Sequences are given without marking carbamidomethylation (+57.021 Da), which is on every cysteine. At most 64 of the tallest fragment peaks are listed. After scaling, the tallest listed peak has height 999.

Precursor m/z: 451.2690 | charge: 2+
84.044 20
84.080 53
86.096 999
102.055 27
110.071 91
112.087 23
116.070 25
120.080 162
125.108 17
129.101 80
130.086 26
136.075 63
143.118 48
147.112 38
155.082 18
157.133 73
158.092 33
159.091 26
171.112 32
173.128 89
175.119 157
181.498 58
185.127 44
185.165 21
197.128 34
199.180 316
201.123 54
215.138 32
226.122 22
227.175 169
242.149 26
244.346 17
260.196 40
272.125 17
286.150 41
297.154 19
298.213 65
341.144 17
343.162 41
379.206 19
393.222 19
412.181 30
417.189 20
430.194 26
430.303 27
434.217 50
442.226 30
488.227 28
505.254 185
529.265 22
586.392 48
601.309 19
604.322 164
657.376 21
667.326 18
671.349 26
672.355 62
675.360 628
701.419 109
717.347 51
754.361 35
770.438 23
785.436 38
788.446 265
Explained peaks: [(84.044, "Imm-Q-17"), (86.096, "Imm-L/I"), (112.087, "Imm-R-17"), (143.118, "internal AV-28"), (157.133, "internal LA-28"), (158.092, "y1-17"), (171.112, "internal AV"), (175.119, "y1"), (185.127, "internal LA"), (199.180, "a2"), (227.175, "b2"), (242.149, "internal AVA"), (286.150, "y2-17"), (298.213, "b3"), (417.189, "y3-17"), (434.217, "y3"), (488.227, "y4-17"), (505.254, "y4"), (604.322, "y5"), (675.360, "y6"), (788.446, "y7")]
Matches: {"LLAVAMQR": "99%"}
Modified residues: none
Formula: C39H72N12O10S
Calculated monoisotopic mass: 900.5215 Da
Precursor error: +2.1 ppm
Protein's organism: Toxoplasma gondii
Precursor neutral mass: 900.523 Da
Order not fixed by the main ion series: M6-Q7

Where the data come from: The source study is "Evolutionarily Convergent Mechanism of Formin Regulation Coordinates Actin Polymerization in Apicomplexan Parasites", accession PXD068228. The sample under study is from Toxoplasma gondii ME49. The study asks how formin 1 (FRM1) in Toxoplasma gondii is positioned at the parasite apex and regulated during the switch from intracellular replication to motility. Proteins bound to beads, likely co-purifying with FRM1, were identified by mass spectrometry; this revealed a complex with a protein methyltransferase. Sample conditions: strain: ME49; extract: in-gel tryptic digest. The proteins had been digested by trypsin. The instrument used was Orbitrap Eclipse.